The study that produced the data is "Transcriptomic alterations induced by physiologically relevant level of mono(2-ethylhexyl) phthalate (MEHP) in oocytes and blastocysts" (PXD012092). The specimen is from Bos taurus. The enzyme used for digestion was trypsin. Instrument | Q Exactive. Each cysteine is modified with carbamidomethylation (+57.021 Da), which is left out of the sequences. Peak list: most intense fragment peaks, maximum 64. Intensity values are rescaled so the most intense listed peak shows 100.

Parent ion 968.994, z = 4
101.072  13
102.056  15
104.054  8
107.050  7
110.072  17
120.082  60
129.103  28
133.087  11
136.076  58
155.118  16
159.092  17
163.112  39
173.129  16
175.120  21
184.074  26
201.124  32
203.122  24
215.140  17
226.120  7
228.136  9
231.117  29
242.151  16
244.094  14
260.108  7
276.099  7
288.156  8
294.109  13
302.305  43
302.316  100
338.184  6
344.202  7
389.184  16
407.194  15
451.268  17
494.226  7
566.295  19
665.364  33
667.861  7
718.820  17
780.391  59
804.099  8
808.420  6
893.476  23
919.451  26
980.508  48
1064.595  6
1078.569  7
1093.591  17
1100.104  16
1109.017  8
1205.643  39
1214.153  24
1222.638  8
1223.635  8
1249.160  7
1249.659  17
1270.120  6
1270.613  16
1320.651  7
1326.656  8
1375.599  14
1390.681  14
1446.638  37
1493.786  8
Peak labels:
175.120,y1
338.184,y2
451.268,y3
566.295,y4
665.364,y5
780.391,y6
893.476,y7
980.508,y8
1093.591,y9
1222.638,y10
1493.786,y13
1064.595,y19^2
1100.104,y20^2
1214.153,y22^2
231.117,b2
344.202,b3
919.451,b7
1375.599,b11
1446.638,b12
1390.681,b25^2
1205.643,y22-17^2
203.122,a2
173.129,internal LS-28
201.124,internal LS
215.140,internal LT
226.120,internal QP
101.072,imm Q
102.056,imm E
104.054,imm M
110.072,imm H
120.082,imm F
136.076,imm Y
1223.635,y10 M+1
Interpretation: VMIFYHQPDEDAPMATAVLHLTGIELSLDVDIYR
Assignment confidence: 99%
Calculated mass: 3871.9165 Da
Intensity explained: 59%
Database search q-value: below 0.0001
Protein: Protein-arginine deiminase (PADI6, A0AAA9TGP5)
Protein positions: 93-126
Neutral mass: 3871.947 Da
Order not fixed by the main ion series: V1-M2, F4-Q7, P8-D11, P13-M14, T16-L21, T22-I24